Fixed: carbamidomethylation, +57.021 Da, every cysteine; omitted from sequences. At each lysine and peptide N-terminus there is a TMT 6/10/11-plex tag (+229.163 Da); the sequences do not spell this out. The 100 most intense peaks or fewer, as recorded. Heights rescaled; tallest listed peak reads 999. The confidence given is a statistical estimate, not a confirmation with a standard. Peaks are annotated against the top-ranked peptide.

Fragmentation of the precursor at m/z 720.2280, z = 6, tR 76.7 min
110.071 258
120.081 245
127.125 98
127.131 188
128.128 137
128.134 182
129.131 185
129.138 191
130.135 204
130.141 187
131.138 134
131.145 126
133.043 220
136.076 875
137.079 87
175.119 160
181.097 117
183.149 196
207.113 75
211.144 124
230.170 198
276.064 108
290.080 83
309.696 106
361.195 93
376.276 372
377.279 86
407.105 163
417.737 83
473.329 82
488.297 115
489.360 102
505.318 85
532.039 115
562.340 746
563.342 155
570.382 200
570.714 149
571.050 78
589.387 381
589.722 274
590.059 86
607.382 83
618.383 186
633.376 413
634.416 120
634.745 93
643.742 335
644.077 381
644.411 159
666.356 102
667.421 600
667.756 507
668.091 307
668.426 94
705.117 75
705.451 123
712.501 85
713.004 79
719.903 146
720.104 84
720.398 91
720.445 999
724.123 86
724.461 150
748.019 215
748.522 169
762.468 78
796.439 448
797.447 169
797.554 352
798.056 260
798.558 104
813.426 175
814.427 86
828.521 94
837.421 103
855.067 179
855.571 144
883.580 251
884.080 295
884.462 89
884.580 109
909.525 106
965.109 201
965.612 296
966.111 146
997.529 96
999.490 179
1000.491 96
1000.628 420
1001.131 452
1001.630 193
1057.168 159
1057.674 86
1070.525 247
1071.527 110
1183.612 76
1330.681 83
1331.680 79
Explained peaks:
- 127.125: reporter ion
- 127.131: reporter ion
- 128.128: reporter ion
- 128.134: reporter ion
- 129.131: reporter ion
- 129.138: reporter ion
- 130.135: reporter ion
- 130.141: reporter ion
- 131.138: reporter ion
- 131.145: reporter ion
- 133.043: immonium C(cam)
- 136.076: immonium Y
- 137.079: immonium Y 13C
- 230.170: cleaved tag
- 276.064: internal CD
- 290.080: internal CE
- 376.276: y1
- 377.279: y1 13C
- 407.105: internal MCD
- 488.297: y2-17
- 505.318: y2
- 532.039: b9^3
- 562.340: y3
- 563.342: y3 13C
- 570.382: b10^3
- 570.714: b10^3 13C
- 571.050: b10^3 13C2
- 589.387: b11^3
- 589.722: b11^3 13C
- 590.059: b11^3 13C2
- 633.376: y4
- 643.742: b12^3
- 644.077: b12^3 13C
- 644.411: b12^3 13C2
- 667.421: b13^3
- 667.756: b13^3 13C
- 668.091: b13^3 13C2
- 668.426: b13^3 13C3
- 705.117: b14^3
- 705.451: b14^3 13C
- 712.501: b7^2
- 713.004: b7^2 13C
- 724.123: b15^3
- 724.461: b15^3 13C
- 748.019: b8^2
- 748.522: b8^2 13C
- 796.439: y5
- 797.447: y5 13C
- 797.554: b9^2
- 798.056: b9^2 13C
- 798.558: b9^2 13C2
- 855.067: b10^2
- 855.571: b10^2 13C
- 883.580: b11^2
- 884.080: b11^2 13C
- 884.580: b11^2 13C2
- 909.525: y6
- 965.109: b12^2
- 965.612: b12^2 13C
- 966.111: b12^2 13C2
- 1000.628: b13^2
- 1001.131: b13^2 13C
- 1001.630: b13^2 13C2
- 1057.168: b14^2
- 1057.674: b14^2 13C
Suggested sequence: VKKPVIAAVN[+0.9840]GYALGGGCELAMMCDIIYAGEK [confident]
Mods: deamidation on N10
Precursor error: -0.5 ppm
Intensity explained: 74%
Bond coverage: 15 of 31
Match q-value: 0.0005
Measured neutral mass: 4315.324 Da
Residues whose order the peaks leave open: V1-A7, G16-I26

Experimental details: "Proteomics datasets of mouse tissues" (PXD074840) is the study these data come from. Origin (species): Mus musculus. Sample details: strain: C57BL/6N; sex: male and female mixed in TMT set. Proteins were proteolysed with trypsin. Note that the data were acquired on Orbitrap Exploris 240 with HCD fragmentation.